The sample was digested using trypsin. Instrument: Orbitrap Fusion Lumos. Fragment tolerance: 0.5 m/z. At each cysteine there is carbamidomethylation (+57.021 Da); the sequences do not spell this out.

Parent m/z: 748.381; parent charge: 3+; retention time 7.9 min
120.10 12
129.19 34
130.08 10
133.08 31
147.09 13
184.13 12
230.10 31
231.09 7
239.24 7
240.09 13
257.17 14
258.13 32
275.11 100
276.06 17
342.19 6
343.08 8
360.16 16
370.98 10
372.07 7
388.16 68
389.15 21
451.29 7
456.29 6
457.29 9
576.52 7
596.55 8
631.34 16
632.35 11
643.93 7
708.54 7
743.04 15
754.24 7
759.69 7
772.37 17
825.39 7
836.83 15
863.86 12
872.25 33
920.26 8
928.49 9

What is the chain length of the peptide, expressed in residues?
Number of residues: 19.

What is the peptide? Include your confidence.
CNLLAEKQYGFCKGSVIQK
How sure: 0.98

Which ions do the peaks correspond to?
120.10 imm F
133.08 a1
147.09 y1
257.17 y2-H2O
258.13 y2-NH3 or b2-NH3
275.11 y2
360.16 a3
388.16 b3 or y3
631.34 y6
643.93 y11++
743.04 b12++
772.37 y13++
836.83 y14++
872.25 y15++
928.49 y16++ or b16++

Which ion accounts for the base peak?
Ion: y2. m/z: 275.11. Corresponds to the last 2 residues (QK), charge 1+.

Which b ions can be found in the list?
b12.

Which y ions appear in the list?
y1, y2, y6, y11, y13, y14 and y15.